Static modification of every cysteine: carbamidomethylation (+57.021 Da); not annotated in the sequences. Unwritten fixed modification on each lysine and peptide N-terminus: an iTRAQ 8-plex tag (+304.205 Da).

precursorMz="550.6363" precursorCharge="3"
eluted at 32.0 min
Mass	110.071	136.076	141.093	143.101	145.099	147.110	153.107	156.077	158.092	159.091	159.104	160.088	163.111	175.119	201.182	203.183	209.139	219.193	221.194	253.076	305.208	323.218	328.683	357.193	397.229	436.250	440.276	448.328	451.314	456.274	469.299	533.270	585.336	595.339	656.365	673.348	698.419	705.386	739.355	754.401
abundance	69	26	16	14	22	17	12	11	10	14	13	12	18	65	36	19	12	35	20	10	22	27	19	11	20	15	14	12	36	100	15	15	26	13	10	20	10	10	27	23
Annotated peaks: {"y1 +R": 175.119, "y5": 585.336, "y6 +L": 698.419, "y8++ +GR": 456.274, "b1 +M": 436.250, "b4 +TSD": 739.355, "y1-NH3": 158.092, "y3-H2O": 357.193}
Peptide call: MTSDGRLPLAER
Confidence: very likely, 90%
Elemental formula: C62[13C]7H120N21[15N]O22S; Precursor error: -0.2 ppm; Intensity explained: 29%; Cleavages seen: 5 of 11; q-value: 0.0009; Neutral mass: 1648.887 Da; Residues whose order the peaks leave open: T2-D4, G5-R6, P8-E11

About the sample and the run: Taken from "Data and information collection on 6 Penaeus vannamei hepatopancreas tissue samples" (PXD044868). Derived from Penaeus vannamei. Recorded for this sample: material: hepatopancreas; treatment: white spot syndrome virus infection; time: 12 h post infection. Enzymatic digestion was performed using trypsin. Mass spectrometer used: Q Exactive HF.